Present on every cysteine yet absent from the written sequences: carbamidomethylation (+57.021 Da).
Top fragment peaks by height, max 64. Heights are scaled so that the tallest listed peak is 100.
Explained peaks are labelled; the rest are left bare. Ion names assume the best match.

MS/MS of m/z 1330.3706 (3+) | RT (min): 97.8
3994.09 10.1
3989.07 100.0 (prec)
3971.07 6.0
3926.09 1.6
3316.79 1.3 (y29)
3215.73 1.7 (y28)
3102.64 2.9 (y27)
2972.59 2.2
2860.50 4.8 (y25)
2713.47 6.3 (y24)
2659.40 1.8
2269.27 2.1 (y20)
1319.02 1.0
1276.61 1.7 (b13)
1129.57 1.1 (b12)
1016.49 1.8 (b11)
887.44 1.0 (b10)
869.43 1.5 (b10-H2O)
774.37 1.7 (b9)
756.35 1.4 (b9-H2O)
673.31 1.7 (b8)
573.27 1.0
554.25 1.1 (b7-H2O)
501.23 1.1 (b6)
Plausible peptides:
1. GTEAAAATTIEIM(+15.99)PM(+15.99)SLPDSVILNRPFLVLIVEDTTK [low]
Observed mass: 3988.090 Da

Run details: The proteins underwent trypsin digestion. Data were collected on timsTOF Pro.